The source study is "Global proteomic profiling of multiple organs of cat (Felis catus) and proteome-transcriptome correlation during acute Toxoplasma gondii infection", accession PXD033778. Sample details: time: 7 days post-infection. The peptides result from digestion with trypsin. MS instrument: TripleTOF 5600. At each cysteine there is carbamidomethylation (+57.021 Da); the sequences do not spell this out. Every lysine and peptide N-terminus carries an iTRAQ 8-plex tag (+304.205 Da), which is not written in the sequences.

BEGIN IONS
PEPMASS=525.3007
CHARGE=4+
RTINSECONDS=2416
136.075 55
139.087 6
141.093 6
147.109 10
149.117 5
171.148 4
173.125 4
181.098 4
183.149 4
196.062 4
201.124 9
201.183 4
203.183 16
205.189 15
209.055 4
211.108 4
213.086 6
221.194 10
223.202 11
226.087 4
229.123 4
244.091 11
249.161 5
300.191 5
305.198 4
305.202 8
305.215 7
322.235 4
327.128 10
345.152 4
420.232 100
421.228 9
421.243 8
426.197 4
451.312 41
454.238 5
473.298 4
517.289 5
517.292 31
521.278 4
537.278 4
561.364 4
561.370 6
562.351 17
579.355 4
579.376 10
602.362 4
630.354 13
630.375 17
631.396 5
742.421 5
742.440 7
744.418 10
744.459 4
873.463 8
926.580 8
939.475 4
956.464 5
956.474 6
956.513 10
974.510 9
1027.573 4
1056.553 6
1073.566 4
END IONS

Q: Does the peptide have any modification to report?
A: No modification to report.

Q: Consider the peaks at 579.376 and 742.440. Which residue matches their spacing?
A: Here the gap is 163.064, a match for tyrosine (Y) with its residue mass of 163.063.

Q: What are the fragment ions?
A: y1 +K 451.312, y2 +Q 579.376, y3 +Y 742.440, b2 +DP 517.292, b3 +L 630.375, b4 +N 744.418, b5 +E 873.463, b6 +T 974.510, b7 +V 1073.566, y2-H2O 561.364, y2-NH3 562.351, b7-NH3 1056.553, internal TV 201.124, internal NE 244.091, internal TVV 300.191, Imm-Y 136.075

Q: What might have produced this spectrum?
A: DPLNETVVALYQK
Certainty: 99%
Other candidates: none close

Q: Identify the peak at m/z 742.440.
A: The peak at m/z 742.440 comes from y3, that is, the last 3 residues (YQK), charge 1+.